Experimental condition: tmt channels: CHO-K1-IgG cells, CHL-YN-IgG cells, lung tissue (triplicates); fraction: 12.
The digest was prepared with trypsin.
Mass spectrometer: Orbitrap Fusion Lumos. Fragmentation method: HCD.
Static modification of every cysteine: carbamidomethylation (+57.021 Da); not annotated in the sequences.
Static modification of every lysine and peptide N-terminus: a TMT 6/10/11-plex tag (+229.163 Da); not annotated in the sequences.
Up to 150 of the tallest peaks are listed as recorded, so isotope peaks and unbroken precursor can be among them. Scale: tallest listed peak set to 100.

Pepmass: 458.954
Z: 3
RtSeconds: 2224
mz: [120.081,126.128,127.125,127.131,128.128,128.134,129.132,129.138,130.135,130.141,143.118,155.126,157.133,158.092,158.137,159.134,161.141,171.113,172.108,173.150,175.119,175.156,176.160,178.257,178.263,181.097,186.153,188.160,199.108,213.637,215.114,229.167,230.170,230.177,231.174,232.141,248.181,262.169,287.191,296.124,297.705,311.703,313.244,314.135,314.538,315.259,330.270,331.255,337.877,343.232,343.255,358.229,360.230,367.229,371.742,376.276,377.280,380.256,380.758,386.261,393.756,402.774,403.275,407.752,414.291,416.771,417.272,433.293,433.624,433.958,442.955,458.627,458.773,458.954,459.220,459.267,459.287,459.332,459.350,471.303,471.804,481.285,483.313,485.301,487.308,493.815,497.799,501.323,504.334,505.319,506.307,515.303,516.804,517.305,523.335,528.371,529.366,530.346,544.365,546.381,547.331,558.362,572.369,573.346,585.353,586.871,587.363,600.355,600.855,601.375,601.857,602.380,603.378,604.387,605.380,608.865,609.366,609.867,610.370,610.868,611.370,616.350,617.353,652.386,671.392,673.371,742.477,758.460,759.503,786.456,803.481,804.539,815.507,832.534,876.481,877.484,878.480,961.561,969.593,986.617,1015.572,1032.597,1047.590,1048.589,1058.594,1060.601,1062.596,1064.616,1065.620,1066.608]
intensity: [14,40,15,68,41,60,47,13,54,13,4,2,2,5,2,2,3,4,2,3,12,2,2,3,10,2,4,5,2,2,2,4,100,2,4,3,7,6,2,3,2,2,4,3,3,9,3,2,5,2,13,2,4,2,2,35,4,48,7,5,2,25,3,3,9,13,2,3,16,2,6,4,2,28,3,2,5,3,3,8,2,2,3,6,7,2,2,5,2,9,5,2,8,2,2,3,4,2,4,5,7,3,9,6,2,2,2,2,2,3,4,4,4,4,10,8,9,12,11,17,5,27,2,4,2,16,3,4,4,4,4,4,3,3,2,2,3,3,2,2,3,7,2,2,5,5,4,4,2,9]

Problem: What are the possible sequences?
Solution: IASDGLKGR
Estimated confidence: firm
Other candidates: -

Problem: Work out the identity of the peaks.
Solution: [(175.12, "y1"), (232.14, "y2"), (759.50, "y5"), (380.26, "y5 2+"), (961.56, "y7"), (481.29, "y7 2+"), (1032.60, "y8"), (516.80, "y8 2+"), (343.26, "b1"), (414.29, "b2"), (501.32, "b3"), (616.35, "b4"), (673.37, "b5"), (786.46, "b6"), (158.09, "y1-NH3"), (215.11, "y2-NH3"), (343.23, "y4-NH3 2+"), (742.48, "y5-NH3"), (371.74, "y5-NH3 2+"), (1015.57, "y8-NH3"), (483.31, "b3-H2O"), (315.26, "a1"), (758.46, "a6"), (458.95, "parent 3+"), (528.37, "internal GLK"), (230.17, "tag ion"), (126.13, "reporter"), (127.13, "reporter"), (127.13, "reporter"), (128.13, "reporter"), (128.13, "reporter"), (129.13, "reporter"), (129.14, "reporter"), (130.14, "reporter"), (130.14, "reporter"), (231.17, "tag ion isotope"), (380.76, "y5 2+ isotope"), (459.29, "parent 3+ isotope"), (517.31, "y8 2+ isotope"), (617.35, "b4 isotope")]

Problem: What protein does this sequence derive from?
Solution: Small ribosomal subunit protein eS1 (RPS3A, A0A8C2MDS0), residues 61 to 69 (not unique: other genes encoding it, 2).

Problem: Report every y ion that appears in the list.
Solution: y1, y2, y5, y7 and y8.

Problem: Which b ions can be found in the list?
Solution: b1, b2, b3, b4, b5 and b6.